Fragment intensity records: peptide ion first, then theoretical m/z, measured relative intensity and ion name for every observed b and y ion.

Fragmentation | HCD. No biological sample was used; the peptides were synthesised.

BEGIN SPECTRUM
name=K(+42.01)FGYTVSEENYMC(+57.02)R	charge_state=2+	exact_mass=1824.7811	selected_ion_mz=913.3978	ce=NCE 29
m/z	intensité	attribution
175.119	7.00	y1
318.181	37.99	b2
335.150	10.00	y2
375.203	49.00	b3
466.190	9.00	y3
538.266	10.00	b4
629.253	7.00	y4
639.314	2.00	b5
738.382	3.00	b6
743.296	13.00	y5
872.339	18.01	y6
1001.382	21.00	y7
1088.414	100.00	y8
1187.482	40.99	y9
1288.530	64.99	y10
1451.593	18.01	y11
1508.615	68.02	y12
1655.683	11.00	y13
END SPECTRUM

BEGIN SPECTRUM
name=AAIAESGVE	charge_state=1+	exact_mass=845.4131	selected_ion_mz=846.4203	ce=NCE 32
m/z	intensité	attribution
143.081	4.00	b2
148.060	12.00	y1
247.129	14.00	y2
256.166	100.00	b3
304.150	6.00	y3
327.203	41.99	b4
391.182	18.01	y4
456.245	18.01	b5
543.277	12.00	b6
591.262	8.00	y6
600.299	20.00	b7
699.367	8.00	b8
END SPECTRUM

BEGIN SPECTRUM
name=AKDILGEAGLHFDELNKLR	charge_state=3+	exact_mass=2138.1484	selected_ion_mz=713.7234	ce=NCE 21
m/z	intensité	attribution
175.119	3.00	y1
200.139	39.99	b2
288.203	1.00	y2
315.166	17.00	b3
386.737	2.00	y6++
428.250	24.00	b4
517.785	2.00	y8++
541.334	28.00	b5
553.304	9.00	b11++
586.315	8.00	y9++
598.356	4.00	b6
626.838	4.00	b12++
642.857	1.00	y10++
671.367	13.00	y11++
684.351	5.00	b13++
706.886	18.01	y12++
727.398	5.00	b7
748.873	2.00	b14++
771.407	11.00	y13++
798.436	3.00	b8
799.918	100.00	y14++
805.415	3.00	b15++
856.460	66.99	y15++
887.495	5.00	y7
913.002	21.00	y16++
968.541	2.00	b10
970.515	93.02	y17++
1034.563	6.00	y8
1171.622	2.00	y9
END SPECTRUM

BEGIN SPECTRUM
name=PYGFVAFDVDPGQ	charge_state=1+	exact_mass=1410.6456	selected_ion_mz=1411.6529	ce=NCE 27
m/z	intensité	attribution
261.123	2.00	b2
301.151	18.01	y3
318.145	4.00	b3
416.178	5.00	y4
465.213	12.00	b4
564.282	24.00	b5
635.319	24.00	b6
777.341	6.00	y7
782.387	23.00	b7
848.378	5.00	y8
897.414	37.01	b8
947.447	2.00	y9
996.483	24.00	b9
1111.510	100.00	b10
1151.537	2.00	y11
1265.584	5.00	b12
END SPECTRUM